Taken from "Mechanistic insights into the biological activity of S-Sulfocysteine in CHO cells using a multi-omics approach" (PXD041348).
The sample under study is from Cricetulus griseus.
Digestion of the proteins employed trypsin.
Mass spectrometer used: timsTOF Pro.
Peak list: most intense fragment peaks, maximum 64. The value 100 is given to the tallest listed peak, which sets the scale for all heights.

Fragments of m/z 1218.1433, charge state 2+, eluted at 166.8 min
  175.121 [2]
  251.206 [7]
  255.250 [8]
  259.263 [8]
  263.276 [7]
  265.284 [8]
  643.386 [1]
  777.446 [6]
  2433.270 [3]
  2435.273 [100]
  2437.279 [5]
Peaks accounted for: y1 at 175.121, y6 at 643.386, b4 at 777.446, precursor at 2435.273
Assignment: [+304.2071]-MLLDPMGGIVMTNDGNAILR - 60%
Precursor neutral mass: 2434.272 Da